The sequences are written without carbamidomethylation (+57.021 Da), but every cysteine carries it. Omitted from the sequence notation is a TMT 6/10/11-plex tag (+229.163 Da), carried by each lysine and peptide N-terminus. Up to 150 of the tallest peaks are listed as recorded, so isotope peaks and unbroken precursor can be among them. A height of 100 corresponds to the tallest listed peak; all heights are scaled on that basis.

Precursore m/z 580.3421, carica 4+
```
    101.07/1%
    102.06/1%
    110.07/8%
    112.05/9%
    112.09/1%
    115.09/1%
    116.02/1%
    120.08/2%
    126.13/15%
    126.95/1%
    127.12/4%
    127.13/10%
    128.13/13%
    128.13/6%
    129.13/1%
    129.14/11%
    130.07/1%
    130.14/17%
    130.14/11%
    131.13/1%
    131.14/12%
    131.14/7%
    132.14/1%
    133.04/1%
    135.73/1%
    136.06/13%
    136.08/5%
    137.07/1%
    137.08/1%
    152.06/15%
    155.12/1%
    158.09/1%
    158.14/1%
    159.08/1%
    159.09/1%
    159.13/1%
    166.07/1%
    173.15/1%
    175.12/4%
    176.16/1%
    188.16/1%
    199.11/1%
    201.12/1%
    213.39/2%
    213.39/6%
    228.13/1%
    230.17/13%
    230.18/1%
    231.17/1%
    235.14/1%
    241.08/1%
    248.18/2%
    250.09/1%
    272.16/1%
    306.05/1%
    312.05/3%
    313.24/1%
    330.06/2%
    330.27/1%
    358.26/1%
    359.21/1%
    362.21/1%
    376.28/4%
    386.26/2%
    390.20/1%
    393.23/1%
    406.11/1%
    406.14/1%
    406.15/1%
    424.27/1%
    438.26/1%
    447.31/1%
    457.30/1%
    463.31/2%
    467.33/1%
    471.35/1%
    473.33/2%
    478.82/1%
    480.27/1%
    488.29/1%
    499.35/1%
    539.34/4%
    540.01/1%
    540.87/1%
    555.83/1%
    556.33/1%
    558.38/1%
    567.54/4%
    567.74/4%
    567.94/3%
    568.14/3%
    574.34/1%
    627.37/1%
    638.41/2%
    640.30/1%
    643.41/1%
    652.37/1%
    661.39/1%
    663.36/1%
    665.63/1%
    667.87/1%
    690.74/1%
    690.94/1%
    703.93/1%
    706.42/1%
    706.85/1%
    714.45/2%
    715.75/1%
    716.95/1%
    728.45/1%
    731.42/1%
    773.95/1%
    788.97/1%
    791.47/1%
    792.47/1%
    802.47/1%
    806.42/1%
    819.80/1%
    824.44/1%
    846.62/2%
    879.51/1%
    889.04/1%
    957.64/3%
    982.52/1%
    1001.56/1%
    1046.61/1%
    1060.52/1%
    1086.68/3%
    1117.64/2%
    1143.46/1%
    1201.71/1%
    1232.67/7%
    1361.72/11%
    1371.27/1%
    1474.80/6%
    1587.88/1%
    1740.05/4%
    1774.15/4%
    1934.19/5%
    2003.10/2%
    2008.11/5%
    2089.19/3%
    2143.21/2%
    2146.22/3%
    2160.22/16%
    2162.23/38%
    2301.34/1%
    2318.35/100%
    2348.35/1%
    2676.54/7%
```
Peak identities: 175.12 -> y_1; 957.64 -> y_6; 1086.68 -> y_7; 1201.71 -> y_8; 390.20 -> b_1; 438.26 -> b_3 2+; 1117.64 -> b_5; 1232.67 -> b_6; 1361.72 -> b_7; 1474.80 -> b_8; 1587.88 -> b_9; 158.09 -> y_1-NH3; 643.41 -> y_3-NH3; 714.45 -> y_4-NH3; 362.21 -> a_1; 2318.35 -> p; 101.07 -> immonium Q; 102.06 -> immonium E; 112.09 -> immonium R-NH3; 133.04 -> immonium C(cam); 230.17 -> tag ion; 126.13 -> tag reporter; 127.12 -> tag reporter; 127.13 -> tag reporter; 128.13 -> tag reporter; 128.13 -> tag reporter; 129.13 -> tag reporter; 129.14 -> tag reporter; 130.14 -> tag reporter; 130.14 -> tag reporter; 131.13 -> tag reporter; 131.14 -> tag reporter; 131.14 -> tag reporter; 132.14 -> tag reporter iso1; 231.17 -> tag ion iso1
Rank 1: CQKLEDELIAQKR
Probability correct: 0.90
Other candidates: nothing close
PTMs: only the fixed ones | Formula: C92[13C]12H179N24[15N]3O29S | Explained intensity: 53% | Bond coverage: 8 of 12 | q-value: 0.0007 | Organism: Homo sapiens | Neutral mass: 2317.339 Da | Residues whose order the peaks leave open: Q2-K3, L4-E5, A10-K12

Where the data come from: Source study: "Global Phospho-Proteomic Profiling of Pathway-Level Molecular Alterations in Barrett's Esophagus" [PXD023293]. The sample was prepared from Homo sapiens. The sample: material: esophageal biopsy; multiplexed: Barrett's esophagus, paired adjacent normal and non-Barrett's control biopsies. Peptides were produced with trypsin as the protease. Spectrometer: Q Exactive HF-X. The software merged each recognised isotope cluster into one peak at charge 1.